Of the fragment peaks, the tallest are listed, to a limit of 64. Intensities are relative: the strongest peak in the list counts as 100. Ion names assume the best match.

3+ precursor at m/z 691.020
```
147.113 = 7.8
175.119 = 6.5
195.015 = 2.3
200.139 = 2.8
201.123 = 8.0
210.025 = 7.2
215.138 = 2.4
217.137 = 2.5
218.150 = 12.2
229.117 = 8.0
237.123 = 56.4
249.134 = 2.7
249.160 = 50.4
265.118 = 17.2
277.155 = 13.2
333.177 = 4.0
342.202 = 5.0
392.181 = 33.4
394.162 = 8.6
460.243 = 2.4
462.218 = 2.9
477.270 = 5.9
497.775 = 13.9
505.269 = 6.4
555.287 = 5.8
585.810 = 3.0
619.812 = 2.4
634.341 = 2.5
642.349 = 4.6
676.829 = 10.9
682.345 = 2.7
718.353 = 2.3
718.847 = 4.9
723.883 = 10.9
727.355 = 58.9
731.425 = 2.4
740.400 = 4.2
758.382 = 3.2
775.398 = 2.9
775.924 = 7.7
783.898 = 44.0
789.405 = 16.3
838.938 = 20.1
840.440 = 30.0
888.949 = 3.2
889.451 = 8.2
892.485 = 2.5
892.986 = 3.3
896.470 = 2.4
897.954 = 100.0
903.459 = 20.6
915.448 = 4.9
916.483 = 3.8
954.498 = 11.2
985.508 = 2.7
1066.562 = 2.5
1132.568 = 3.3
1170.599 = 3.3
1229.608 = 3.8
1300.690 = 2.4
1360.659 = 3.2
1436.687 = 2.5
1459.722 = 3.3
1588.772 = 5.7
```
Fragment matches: 175.12 [y(1)] | 201.12 [int(LD-CO)] | 215.14 [int(IT)] | 229.12 [int(LD)] | 249.16 [a(2)] | 277.16 [b(2)] | 342.20 [int(LDL)] | 392.18 [b(3)] | 477.27 [a(4)] | 497.78 [y(8)^2+] | 505.27 [b(4)] | 555.29 [y(9)^2+] | 619.81 [y(10)^2+] | 676.83 [y(11)^2+] | 718.35 [y(12)-H2O^2+] | 718.85 [y(12)-NH3^2+] | 727.36 [y(12)^2+] | 783.90 [y(13)^2+] | 840.44 [y(14)^2+] | 888.95 [y(15)-H2O^2+] | 897.95 [y(15)^2+] | 954.50 [y(16)^2+] | 1436.69 [y(12)-NH3]
Leading candidate: YLDLITNEDSTRTFINR
Chance of being right: 99%
Also possible: -
Elemental formula: C90H143N25O31 | Intensity explained: 60% | Bonds covered: 10 of 16 | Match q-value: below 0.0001 | Precursor neutral mass: 2070.038 Da | Stretches of unproven order: S10-N16

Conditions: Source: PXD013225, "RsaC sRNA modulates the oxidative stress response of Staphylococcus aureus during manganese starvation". Organism of origin: Staphylococcus aureus. Cytoplasmic protein extracts from cells grown 6 h, trypsin digestion, label-free spectral count nanoLC-MS/MS (TripleTOF 5600 or Q Exactive), in triplicate. Recorded for this sample: material: cytoplasmic proteins; method: label-free nanoLC-MS/MS. Proteolytic enzyme: trypsin.